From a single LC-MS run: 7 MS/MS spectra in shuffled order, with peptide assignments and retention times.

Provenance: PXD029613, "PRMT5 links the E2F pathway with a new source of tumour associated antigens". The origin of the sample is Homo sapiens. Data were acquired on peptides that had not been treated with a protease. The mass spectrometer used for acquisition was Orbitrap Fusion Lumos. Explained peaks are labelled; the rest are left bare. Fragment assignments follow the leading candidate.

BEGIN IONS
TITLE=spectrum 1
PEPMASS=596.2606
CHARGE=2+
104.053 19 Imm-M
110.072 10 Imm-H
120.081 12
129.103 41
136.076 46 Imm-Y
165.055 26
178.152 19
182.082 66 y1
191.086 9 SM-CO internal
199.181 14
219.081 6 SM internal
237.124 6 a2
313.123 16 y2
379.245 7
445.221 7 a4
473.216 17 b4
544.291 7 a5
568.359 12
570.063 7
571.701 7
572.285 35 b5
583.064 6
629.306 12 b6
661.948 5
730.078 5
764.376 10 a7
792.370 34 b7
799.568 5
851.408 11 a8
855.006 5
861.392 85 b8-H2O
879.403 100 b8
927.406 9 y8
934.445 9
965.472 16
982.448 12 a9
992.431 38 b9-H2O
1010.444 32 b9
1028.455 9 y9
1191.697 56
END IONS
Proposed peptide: YTAHVGYSMY
Probability correct: 0.99
Recorded at 51.8 min

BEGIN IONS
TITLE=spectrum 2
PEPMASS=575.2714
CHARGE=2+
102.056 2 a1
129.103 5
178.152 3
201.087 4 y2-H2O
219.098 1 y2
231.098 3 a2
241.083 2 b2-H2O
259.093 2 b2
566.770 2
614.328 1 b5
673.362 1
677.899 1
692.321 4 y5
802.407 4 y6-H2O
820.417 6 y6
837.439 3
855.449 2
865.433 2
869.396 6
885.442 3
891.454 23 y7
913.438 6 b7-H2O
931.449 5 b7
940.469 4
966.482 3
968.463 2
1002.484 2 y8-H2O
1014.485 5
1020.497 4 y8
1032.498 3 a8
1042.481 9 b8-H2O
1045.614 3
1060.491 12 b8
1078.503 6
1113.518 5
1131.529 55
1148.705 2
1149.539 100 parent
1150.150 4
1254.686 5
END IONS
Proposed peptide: EEAKRWMEA
Probability correct: 0.99
Recorded at 36.8 min

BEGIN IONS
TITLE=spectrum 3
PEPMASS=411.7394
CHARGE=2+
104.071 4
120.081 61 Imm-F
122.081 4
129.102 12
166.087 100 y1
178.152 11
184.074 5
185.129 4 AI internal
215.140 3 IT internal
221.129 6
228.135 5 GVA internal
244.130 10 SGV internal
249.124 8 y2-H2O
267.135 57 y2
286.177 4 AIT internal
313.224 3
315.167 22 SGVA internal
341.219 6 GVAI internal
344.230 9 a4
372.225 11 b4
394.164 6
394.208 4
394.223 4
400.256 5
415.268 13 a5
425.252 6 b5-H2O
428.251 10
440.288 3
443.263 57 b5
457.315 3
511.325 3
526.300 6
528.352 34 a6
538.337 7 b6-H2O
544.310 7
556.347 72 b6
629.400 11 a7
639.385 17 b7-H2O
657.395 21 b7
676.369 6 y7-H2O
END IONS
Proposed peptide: KSGVAITF
Probability correct: 0.98
Recorded at 51.6 min

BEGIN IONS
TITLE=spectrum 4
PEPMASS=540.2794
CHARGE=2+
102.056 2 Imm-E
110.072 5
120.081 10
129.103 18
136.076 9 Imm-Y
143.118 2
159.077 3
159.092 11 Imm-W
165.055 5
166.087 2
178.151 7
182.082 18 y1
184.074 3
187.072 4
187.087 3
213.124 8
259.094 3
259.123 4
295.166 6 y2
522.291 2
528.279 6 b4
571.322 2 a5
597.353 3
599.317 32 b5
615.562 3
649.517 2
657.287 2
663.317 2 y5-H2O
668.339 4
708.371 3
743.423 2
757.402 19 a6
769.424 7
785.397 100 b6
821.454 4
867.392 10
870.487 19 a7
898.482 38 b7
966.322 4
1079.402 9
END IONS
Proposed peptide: REIEAWIY
Probability correct: 0.99
Recorded at 65.3 min

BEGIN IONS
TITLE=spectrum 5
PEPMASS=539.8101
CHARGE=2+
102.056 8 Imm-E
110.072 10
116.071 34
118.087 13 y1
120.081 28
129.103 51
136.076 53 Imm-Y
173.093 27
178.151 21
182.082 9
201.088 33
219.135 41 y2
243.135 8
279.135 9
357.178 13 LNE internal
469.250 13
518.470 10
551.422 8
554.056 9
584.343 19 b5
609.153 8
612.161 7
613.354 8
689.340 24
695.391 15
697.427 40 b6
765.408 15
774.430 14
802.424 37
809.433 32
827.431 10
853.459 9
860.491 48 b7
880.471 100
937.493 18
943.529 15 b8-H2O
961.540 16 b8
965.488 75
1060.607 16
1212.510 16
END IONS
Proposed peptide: KVLNELYTV
Probability correct: 0.99
Recorded at 57.5 min

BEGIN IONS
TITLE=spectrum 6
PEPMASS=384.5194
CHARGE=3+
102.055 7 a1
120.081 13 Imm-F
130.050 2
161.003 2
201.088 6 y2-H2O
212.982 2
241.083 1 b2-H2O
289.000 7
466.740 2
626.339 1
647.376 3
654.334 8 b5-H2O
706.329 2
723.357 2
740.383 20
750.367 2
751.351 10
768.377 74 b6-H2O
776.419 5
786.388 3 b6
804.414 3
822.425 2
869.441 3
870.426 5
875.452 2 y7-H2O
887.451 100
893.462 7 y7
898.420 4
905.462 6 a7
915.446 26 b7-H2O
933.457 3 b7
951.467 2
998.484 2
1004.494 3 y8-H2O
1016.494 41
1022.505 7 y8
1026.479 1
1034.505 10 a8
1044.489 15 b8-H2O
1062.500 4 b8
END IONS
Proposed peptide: EETRRNFEA
Probability correct: 0.99
Recorded at 27.9 min

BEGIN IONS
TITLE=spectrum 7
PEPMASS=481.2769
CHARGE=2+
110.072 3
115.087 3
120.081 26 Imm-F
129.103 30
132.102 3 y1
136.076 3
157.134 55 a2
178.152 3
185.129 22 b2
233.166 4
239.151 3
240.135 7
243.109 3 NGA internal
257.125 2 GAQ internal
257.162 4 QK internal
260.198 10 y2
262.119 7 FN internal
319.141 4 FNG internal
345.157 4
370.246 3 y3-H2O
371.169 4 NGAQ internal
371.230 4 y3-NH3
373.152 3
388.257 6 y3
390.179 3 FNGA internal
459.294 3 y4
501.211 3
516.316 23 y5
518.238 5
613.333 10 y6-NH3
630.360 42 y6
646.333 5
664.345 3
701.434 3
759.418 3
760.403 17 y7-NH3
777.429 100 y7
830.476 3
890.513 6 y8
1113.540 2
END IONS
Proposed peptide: ALFNGAQKL
Probability correct: 0.99
Recorded at 51.4 min